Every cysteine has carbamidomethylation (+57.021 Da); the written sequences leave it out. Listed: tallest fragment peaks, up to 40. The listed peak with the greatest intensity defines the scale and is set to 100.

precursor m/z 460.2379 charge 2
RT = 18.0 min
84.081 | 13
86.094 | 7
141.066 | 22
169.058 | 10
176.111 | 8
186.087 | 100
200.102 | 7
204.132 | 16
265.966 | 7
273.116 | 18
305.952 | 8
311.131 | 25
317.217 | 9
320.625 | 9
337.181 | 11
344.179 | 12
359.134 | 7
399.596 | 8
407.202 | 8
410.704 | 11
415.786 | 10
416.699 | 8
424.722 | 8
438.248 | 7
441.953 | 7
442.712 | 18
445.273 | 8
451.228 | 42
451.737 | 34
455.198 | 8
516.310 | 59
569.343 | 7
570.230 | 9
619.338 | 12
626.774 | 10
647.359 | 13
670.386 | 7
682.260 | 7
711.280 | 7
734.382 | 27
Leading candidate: ANSMAQLGK
Confidence: 0.99
Mods: none; Calculated mass: 918.4593 Da; Error: +2.1 ppm; Intensity explained: 54%; Bond coverage: 7 of 8; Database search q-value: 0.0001; Protein match: Fructose-bisphosphate aldolase (L484_025843, W9R2N5); Residues: 361-369
Peak identities:
84.081 | 13 immonium K-NH3
86.094 | 7 immonium L/I
141.066 | 22 ?
169.058 | 10 b2-NH3
176.111 | 8 ?
186.087 | 100 b2
200.102 | 7 internal-AQ
204.132 | 16 y2
265.966 | 7 ?
273.116 | 18 b3
305.952 | 8 ?
311.131 | 25 ?
317.217 | 9 y3
320.625 | 9 ?
337.181 | 11 ?
344.179 | 12 ?
359.134 | 7 ?
399.596 | 8 ?
407.202 | 8 ?
410.704 | 11 ?
415.786 | 10 ?
416.699 | 8 ?
424.722 | 8 y8++
438.248 | 7 ?
441.953 | 7 ?
442.712 | 18 ?
445.273 | 8 y4
451.228 | 42 precursor-H2O++
451.737 | 34 ?
455.198 | 8 ?
516.310 | 59 y5
569.343 | 7 ?
570.230 | 9 ?
619.338 | 12 ?
626.774 | 10 ?
647.359 | 13 y6
670.386 | 7 ?
682.260 | 7 ?
711.280 | 7 ?
734.382 | 27 y7

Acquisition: Sampled organism(s): Morus alba. Sample details: material: suspension culture cells; extract: total protein, phenol extraction, tryptic digest. Digested with trypsin. Mass spectrometer 6550 iFunnel Q-TOF LC/MS, fragmentation CID.